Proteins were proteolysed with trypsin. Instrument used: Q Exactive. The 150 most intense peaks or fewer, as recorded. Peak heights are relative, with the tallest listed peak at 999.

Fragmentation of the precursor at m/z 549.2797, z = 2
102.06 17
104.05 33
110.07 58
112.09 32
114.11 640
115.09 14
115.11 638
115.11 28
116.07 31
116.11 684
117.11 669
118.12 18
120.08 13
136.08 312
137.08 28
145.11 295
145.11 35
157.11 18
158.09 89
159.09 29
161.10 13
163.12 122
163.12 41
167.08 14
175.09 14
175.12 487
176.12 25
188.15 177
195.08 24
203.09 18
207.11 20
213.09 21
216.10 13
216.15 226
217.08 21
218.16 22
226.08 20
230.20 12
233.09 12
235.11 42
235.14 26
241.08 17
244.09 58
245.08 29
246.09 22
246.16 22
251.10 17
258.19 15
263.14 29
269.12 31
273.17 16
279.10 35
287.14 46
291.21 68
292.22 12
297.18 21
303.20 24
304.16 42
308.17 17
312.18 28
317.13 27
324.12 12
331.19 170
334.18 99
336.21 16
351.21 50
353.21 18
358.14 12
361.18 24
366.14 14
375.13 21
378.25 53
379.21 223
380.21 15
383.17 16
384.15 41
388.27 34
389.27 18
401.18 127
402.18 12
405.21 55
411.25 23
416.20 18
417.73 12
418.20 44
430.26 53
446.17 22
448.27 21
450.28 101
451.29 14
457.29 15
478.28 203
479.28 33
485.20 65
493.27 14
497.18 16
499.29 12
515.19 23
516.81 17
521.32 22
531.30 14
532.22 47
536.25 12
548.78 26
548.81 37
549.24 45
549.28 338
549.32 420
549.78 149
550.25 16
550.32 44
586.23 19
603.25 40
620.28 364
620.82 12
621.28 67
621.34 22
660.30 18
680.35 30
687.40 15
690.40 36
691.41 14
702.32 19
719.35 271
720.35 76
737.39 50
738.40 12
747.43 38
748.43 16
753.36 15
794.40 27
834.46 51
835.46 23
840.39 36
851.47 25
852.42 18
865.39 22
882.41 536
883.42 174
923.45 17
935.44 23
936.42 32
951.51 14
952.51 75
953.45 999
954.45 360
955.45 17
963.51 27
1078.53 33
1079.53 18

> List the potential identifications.
[iTRAQ4plex]-AYVAMNER
Confidence: confident, 99%

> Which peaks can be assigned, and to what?
ion	m/z
imm(E)	102.06
imm(M)	104.05
imm(R-NH3)	112.09
tag reporter	114.11
tag reporter	115.11
tag reporter	115.11
tag reporter	116.11
tag reporter	117.11
tag reporter isotope	118.12
imm(Y)	136.08
imm(Y) isotope	137.08
whole tag	145.11
y1-H2O+	157.11
y1-NH3+	158.09
internal AM-CO	175.09
y1+	175.12
y1+ isotope	176.12
a1+	188.15
internal AM	203.09
internal NE-CO	216.10
b1+	216.15
internal NE-H2O	226.08
internal YV-CO	235.14
internal NE	244.09
internal MN	246.09
internal YV	263.14
y2-NH3+	287.14
y2+	304.16
internal AMN	317.13
internal YVA	334.18
a2+	351.21
internal MNE	375.13
b2+	379.21
b2+ isotope	380.21
y3-NH3+	401.18
y3-NH3+ isotope	402.18
internal VAMN	416.20
y3+	418.20
internal AMNE	446.17
a3+	450.28
a3+ isotope	451.29
b3+	478.28
b3+ isotope	479.28
b4-H2O+	531.30
y4-NH3+	532.22
precursor++	549.28
precursor++ isotope	549.78
y5-NH3+	603.25
y5+	620.28
y5+ isotope	621.28
b5+	680.35
y6-NH3+	702.32
y6+	719.35
y6+ isotope	720.35
b6+	794.40
y7-NH3+	865.39
y7+	882.41
y7+ isotope	883.42
b7+	923.45

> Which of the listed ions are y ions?
y1, y2, y3, y5, y6 and y7.